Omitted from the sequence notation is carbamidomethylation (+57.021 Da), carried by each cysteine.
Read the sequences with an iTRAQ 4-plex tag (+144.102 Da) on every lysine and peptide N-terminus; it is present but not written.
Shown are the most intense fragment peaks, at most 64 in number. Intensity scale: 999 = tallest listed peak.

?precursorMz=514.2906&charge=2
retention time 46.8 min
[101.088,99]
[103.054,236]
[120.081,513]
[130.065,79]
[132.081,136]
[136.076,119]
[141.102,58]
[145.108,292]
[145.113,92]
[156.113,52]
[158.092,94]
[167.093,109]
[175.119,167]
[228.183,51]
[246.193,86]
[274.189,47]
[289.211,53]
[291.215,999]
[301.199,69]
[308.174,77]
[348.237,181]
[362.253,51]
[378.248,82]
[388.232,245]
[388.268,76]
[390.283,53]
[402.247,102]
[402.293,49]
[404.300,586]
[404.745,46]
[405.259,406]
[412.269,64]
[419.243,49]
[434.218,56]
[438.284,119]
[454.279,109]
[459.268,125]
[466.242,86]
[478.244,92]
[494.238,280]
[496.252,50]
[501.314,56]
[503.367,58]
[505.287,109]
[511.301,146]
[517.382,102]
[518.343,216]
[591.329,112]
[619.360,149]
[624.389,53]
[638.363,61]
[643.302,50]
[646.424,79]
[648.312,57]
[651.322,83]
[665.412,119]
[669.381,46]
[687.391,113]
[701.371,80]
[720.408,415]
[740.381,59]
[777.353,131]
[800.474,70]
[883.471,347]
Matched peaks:
| m/z | ion |
|---|---|
| 136.076 | imm Y |
| 145.108 | intact tag |
| 158.092 | y1-NH3 |
| 175.119 | y1 |
| 308.174 | b1 |
| 419.243 | y3 |
| 478.244 | b3-H2O |
| 496.252 | b3 |
| 505.287 | precursor-H2O++ |
| 591.329 | b4-H2O |
| 619.360 | y5 |
| 720.408 | y6 |
| 740.381 | b5 |
Peptide: YTSLMLR [0.99]
Chemical formula: C43[13C]3H78N11[15N]O12S
Intensity explained: 20%
Protein: WD repeat-containing protein 1 (WDR1, O75083)
Location: 390-396
Protein's organism: Homo sapiens
Precursor neutral mass: 1026.567 Da
Residues whose order the peaks leave open: none

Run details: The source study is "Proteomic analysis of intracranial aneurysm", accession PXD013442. Taxonomy: Homo sapiens. Recorded for this sample: material: brain vessel tissue; groups in itraq mix: control and three intracranial aneurysm subgroups (pooled). Enzyme: trypsin. MS instrument: LTQ Orbitrap | fragmentation: HCD.